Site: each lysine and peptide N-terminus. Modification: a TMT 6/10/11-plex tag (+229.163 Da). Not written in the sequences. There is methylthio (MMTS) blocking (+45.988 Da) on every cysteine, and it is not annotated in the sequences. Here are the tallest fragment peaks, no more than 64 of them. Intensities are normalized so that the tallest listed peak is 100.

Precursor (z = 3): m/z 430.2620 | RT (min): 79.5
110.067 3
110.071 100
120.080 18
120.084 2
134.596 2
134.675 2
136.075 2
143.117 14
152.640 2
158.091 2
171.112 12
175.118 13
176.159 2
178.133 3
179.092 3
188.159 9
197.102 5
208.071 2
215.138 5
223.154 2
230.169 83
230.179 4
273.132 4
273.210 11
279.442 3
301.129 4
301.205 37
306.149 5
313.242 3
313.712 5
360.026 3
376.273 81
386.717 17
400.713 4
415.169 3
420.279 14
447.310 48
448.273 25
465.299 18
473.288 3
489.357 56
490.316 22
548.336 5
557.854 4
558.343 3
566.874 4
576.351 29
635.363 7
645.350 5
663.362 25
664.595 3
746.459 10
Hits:
1. AFQSHLK, 0.95
Mods: only the fixed ones
Formula: C54[13C]8H99N13[15N]2O14
Calculated mass: 1287.7705 Da
Matched intensity: 63%
Fragment annotation:
- y1, 376.273
- y2, 489.357
- y3^2, 313.712
- b1, 301.205
- b2, 448.273
- b4, 663.362
- b5^2, 400.713
- b4-H2O, 645.350
- a1, 273.210
- a2, 420.279
- a3, 548.336
- a4, 635.363
- imm(H), 110.071
- imm(F), 120.080
- whole tag, 230.169

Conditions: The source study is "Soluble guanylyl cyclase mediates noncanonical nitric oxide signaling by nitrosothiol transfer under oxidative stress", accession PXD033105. Organisms in this study: Mus musculus and Rattus norvegicus. The study asks how soluble guanylyl cyclase (GC1) alpha subunit transfers nitrosothiols to other proteins (transnitrosation) under oxidative stress, including to oxidized thioredoxin 1 and RhoA. Cysteine S-nitrosation targets were identified by TMT-labelled quantitative proteomics with biotin-switch enrichment of modified peptides. Protein digestion was performed with trypsin. Instrument: Q Exactive HF.